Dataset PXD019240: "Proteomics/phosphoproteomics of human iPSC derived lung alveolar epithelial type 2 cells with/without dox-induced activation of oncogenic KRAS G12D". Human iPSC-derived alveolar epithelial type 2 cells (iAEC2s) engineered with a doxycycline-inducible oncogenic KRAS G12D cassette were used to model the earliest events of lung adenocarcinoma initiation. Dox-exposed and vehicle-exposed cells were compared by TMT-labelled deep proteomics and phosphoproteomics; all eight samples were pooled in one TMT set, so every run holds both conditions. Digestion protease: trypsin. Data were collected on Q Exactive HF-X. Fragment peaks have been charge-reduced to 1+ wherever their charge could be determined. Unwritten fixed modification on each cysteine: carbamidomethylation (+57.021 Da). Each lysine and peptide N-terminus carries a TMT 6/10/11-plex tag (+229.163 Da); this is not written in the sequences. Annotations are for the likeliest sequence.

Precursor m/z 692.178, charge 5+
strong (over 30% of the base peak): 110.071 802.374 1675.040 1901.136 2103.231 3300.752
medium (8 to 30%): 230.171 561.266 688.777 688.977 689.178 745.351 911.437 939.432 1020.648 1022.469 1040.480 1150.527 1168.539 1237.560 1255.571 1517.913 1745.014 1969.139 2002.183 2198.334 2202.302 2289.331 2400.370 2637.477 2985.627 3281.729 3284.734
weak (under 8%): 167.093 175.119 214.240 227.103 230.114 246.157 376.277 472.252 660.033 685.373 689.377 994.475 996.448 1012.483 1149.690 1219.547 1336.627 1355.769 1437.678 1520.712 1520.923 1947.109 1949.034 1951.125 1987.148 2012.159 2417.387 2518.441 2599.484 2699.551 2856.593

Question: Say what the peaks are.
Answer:
- immonium H, 110.071
- internal-PE, 227.103
- internal-TQ, 230.114
- cleaved tag, 230.171
- y1+, 376.277
- b3+, 561.266
- p-NH3^5, 688.777
- p-NH3^5 M+1, 688.977
- p-NH3^5 M+2, 689.178
- p-NH3^5 M+3, 689.377
- b5+, 745.351
- b6+, 802.374
- a7+, 911.437
- b7+, 939.432
- a8+, 1012.483
- y5+, 1020.648
- b8-H2O+, 1022.469
- b8+, 1040.480
- y6+, 1149.690
- b9-H2O+, 1150.527
- b9+, 1168.539
- b10-H2O+, 1237.560
- b10+, 1255.571
- b11-H2O+, 1336.627
- b12-H2O+, 1437.678
- y9+, 1675.040
- y11+, 1901.136
- y12+, 2002.183
- y13+, 2103.231
- y14+, 2202.302
- y15+, 2289.331
- y16-NH3+, 2400.370
- y16+, 2417.387
- y17+, 2518.441
- y18-H2O+, 2637.477

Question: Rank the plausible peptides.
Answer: GCNPSGHTQSVTTPEPAKEGTKEK, confident

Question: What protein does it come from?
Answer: Breast carcinoma-amplified sequence 1 (BCAS1, O75363), residues 342 to 365.